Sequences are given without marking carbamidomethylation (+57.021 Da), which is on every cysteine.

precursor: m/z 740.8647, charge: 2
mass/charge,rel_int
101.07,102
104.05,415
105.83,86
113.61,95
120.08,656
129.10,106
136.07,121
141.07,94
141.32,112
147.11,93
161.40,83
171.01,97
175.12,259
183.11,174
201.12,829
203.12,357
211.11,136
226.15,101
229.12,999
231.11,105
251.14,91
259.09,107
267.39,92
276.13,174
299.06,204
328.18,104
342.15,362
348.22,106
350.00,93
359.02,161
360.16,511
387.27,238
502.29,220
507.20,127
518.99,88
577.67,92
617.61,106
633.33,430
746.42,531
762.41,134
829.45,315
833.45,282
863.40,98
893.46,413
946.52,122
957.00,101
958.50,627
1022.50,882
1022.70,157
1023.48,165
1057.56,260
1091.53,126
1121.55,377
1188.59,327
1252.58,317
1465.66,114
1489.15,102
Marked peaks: 229.12 [b2], 1022.50 [y8], 201.12 [a2], 958.50 [y8-CH4SO], 746.42 [y6], 360.16 [b3], 633.33 [y5], 104.05 [immonium M], 893.46 [y7], 1121.55 [y9], 342.15 [b3-H2O], 203.12 [internal VM-CO], 1252.58 [y10], 1057.56 [y9-CH4SO], 175.12 [y1], 387.27 [y3], 502.29 [y4], 211.11 [b2-H2O], 231.11 [internal VM], 328.18 [internal DVL]
Peptide: EVMVEM[+15.9949]IMDVLR
Confidence: secure, 99%
Molecular formula: C62H109N15O20S3
Calculated monoisotopic mass: 1479.7135 Da
Precursor error: +0.9 ppm
Backbone bonds with an ion: 9 of 11
Species: Marchantia polymorpha
Order taken from the database: E1-V2, V10-L11

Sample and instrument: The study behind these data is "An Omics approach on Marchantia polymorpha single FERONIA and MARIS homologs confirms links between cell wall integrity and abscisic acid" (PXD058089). Derived from Marchantia polymorpha. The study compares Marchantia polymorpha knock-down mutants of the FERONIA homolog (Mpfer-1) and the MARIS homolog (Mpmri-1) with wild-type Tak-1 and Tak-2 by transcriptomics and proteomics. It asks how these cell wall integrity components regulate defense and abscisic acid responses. The sample: run type: fraction series; material: thallus with rhizoids; pooled conditions: Tak-1, Tak-2, Mpfer-1, Mpmri-1; extract: strong cation exchange fractionation; fraction: SCX fraction 6. Protease: trypsin. Instrument: Q Exactive Plus, HCD.